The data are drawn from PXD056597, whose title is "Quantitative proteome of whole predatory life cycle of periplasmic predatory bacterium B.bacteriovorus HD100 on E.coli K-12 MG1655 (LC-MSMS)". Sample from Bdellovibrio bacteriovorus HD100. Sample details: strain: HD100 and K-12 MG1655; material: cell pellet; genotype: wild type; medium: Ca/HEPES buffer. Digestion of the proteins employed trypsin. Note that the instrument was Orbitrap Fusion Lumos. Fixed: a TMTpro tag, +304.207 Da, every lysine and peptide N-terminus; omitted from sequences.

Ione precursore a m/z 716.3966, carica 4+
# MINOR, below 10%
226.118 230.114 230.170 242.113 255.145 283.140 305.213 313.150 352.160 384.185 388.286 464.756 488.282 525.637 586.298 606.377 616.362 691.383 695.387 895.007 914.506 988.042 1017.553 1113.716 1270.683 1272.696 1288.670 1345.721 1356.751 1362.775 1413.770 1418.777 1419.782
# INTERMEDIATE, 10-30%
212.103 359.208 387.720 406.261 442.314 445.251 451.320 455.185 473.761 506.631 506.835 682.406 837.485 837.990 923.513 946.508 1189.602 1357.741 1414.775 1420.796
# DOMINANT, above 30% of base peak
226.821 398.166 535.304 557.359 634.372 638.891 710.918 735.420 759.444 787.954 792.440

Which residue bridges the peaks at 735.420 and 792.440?
The two peaks differ by 57.020; this matches glycine (G), residue mass 57.021.

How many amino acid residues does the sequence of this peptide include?
Length: 20 residues.

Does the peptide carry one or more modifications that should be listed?
None.

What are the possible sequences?
TEVTGPGAGDVGPGSYTEKK
Match confidence: 99%

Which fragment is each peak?
y9(2+) (787.954), b5 (792.440), y8(2+) (759.444), b4 (735.420), b3 (634.372), y4(2+) (557.359), b2 (535.304), y5(2+) (638.891), internal PGAGD (398.166), y7(2+) (710.918), y1 (451.320), y6(2+) (682.406), y12(2+) (923.513), y3(2+) (506.835), y8(3+) (506.631), b10 (1189.602), y2(2+) (442.314), y10(2+) 13C (837.990), y10(2+) (837.485), b7 (946.508), b1 (406.261), internal GPG (212.103), a3 (606.377), y9(3+) (525.637), b3-H2O (616.362), internal GPGA (283.140), b11 (1288.670), y11(2+) (895.007), internal PGA (226.118), b8 (1017.553), tag ion (305.213), y4 (1113.716), internal PGS (242.113), y12-H2O(2+) (914.506), internal TGPG (313.150)

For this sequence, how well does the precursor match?
Calculated m/z 716.3971 implies an error of -0.7 ppm.

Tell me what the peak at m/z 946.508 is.
m/z 946.508 is b7: the first 7 residues (TEVTGPG), charge 1+.